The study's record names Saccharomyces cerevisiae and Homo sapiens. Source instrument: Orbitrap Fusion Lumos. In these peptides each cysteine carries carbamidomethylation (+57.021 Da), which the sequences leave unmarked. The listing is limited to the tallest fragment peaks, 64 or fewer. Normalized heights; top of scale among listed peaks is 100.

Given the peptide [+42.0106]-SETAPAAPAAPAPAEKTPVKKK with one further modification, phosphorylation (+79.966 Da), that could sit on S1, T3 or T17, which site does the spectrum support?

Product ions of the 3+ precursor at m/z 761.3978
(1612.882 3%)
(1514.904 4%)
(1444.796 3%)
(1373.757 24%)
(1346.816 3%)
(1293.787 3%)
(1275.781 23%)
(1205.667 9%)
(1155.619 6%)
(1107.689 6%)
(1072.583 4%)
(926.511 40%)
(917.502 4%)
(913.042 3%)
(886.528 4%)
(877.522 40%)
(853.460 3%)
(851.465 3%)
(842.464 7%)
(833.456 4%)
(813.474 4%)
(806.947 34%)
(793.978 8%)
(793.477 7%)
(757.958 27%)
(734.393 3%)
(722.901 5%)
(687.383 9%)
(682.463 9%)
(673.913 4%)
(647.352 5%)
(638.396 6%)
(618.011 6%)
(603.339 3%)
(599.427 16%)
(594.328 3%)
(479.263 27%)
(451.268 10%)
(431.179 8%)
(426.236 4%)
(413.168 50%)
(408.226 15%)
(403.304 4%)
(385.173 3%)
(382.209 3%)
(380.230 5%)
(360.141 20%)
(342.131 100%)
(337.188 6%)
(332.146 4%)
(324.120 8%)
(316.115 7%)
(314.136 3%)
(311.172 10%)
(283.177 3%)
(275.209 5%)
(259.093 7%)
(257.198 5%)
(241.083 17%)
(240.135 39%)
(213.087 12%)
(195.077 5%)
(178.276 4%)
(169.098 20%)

It is on T17, making the peptide [+42.0106]-SETAPAAPAAPAPAEKT[+79.9663]PVKKK. Supporting ion data: y15++ at 806.947, y18++ at 926.511 and y12 at 1373.757. Fit: T17, not T3. For y15++ at 806.947, y18++ at 926.511 and y12 at 1373.757, T17 gives a match and placement on S1 gives none.

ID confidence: very high, 99%
Peaks accounted for: int AP = 169.098, int APA = 240.135, b2-H2O = 241.083, y2-H2O = 257.198, b2 = 259.093, y2 = 275.209, int APAA = 311.172, a3 = 332.146, int PAAP = 337.188, b3-H2O = 342.131, b3 = 360.141, y6-NH3++ = 382.209, y3 = 403.304, int PAAPA = 408.226, b4-H2O = 413.168, int PAEK = 426.236, b4 = 431.179, int PAAPAA = 479.263, y10-H2O++ = 594.328, y5 = 599.427, y10++ = 603.339, y12-H3PO4++ = 638.396, y13-H3PO4++ = 673.913, y6-H3PO4 = 682.463, y12++ = 687.383, y13++ = 722.901, y15-H3PO4++ = 757.958, y16-H3PO4++ = 793.477, y16-H3PO4++ M+1 = 793.978, y15++ = 806.947, y16-H2O++ = 833.456, y16++ = 842.464, y18-H3PO4++ = 877.522, y19-H3PO4++ = 913.042, y18-H2O++ = 917.502, y18++ = 926.511, y10-H3PO4 = 1107.689, y10 = 1205.667, y12-H3PO4 = 1275.781, y13-H3PO4 = 1346.816, y12 = 1373.757, y13 = 1444.796, y15-H3PO4 = 1514.904, y15 = 1612.882